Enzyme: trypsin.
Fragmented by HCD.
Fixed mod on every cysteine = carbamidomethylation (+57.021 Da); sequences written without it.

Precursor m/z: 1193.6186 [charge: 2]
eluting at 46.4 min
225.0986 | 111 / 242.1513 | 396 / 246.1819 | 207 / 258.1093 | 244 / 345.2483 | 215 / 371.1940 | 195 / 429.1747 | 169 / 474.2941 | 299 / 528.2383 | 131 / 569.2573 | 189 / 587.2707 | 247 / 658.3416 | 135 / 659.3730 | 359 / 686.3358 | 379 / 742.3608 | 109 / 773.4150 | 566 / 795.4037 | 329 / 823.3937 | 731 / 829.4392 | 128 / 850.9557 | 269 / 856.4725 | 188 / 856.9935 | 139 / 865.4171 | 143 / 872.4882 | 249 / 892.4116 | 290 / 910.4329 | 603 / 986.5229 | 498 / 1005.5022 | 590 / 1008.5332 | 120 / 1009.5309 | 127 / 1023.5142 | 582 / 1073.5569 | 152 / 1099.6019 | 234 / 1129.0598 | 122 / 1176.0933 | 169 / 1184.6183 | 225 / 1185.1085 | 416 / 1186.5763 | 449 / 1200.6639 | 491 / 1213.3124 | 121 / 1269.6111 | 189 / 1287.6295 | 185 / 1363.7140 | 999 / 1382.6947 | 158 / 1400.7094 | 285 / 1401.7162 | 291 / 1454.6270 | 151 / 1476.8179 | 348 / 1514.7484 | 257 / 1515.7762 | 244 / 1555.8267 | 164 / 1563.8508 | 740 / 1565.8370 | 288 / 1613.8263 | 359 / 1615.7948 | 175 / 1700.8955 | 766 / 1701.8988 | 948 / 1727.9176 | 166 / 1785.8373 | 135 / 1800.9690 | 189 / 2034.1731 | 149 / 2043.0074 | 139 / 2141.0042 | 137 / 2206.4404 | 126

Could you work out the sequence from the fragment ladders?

The precursor's neutral mass is 2385.223 Da, given m/z 1193.6186 and charge 2+.

With water plus a proton (19.018) as the starting point, the y ladder from the C-terminus reads:
y2 246.1819: +227.1641 = perhaps K + V (order unknown)
y3 345.2483: +99.0664 = V
y4 474.2941: +129.0458 = E
y6 659.3730: +185.0789 = perhaps A + N, or G + Q (order unknown)
y7 773.4150: +114.0420 = N
y8 872.4882: +99.0732 = V
y9 986.5229: +114.0347 = N
y10 1099.6019: +113.0790 = L/I
y11 1200.6639: +101.0620 = T
y12 1363.7140: +163.0501 = Y
y13 1476.8179: +113.1039 = L/I
y14 1563.8508: +87.0329 = S
y15 1700.8955: +137.0447 = H
From the last y ion up to MH+: 685.33 = a gap of unknown composition

The b series goes from the N-terminus, and its starting value is a proton (1.007):
b2 242.1513: +241.1440 = perhaps L/I + Q (order unknown)
b3 371.1940: +129.0427 = E
b5 587.2707: +216.0767 = perhaps D + T, or E + S (order unknown)
b6 686.3358: +99.0651 = V
b7 823.3937: +137.0579 = H
b8 910.4329: +87.0392 = S
b9 1023.5142: +113.0813 = L/I
b10 1186.5763: +163.0621 = Y
b11 1287.6295: +101.0532 = T
b12 1400.7094: +113.0799 = L/I
b13 1514.7484: +114.0390 = N
b14 1613.8263: +99.0779 = V

Result: [241.1440]E[216.0767]VHSLYTLNVN[185.0789]EV[227.1641], incomplete where a mass is shown. L is written for L/I.

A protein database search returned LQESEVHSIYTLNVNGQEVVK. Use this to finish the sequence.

241.1440 = LQ (calculated 241.143)
216.0767 = SE (calculated 216.075)
185.0789 = GQ (calculated 185.080)
227.1641 = VK (calculated 227.163)
Calculated mass 2385.218 Da; observed 2385.223 Da.

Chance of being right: 0.99
Peak annotations: y2 at 246.1819 | y3 at 345.2483 | y4 at 474.2941 | y6 at 659.3730 | y7 at 773.4150 | y8 at 872.4882 | y9 at 986.5229 | y10 at 1099.6019 | y11 at 1200.6639 | y12 at 1363.7140 | y13 at 1476.8179 | y14 at 1563.8508 | y15 at 1700.8955 | y15++ at 850.9557 | y18++ at 1008.5332 | b2 at 242.1513 | b3 at 371.1940 | b5 at 587.2707 | b6 at 686.3358 | b7 at 823.3937 | b8 at 910.4329 | b9 at 1023.5142 | b10 at 1186.5763 | b11 at 1287.6295 | b12 at 1400.7094 | b13 at 1514.7484 | b14 at 1613.8263 | b5-H2O at 569.2573 | b8-H2O at 892.4116 | b9-H2O at 1005.5022 | b11-H2O at 1269.6111 | b12-H2O at 1382.6947 | a6 at 658.3416 | a7 at 795.4037 | parent-H2O++ at 1184.6183 | parent-NH3++ at 1185.1085 | internal HS at 225.0986 | internal QE at 258.1093 | internal NGQE at 429.1747 | b12 iso1 at 1401.7162 | y15 iso1 at 1701.8988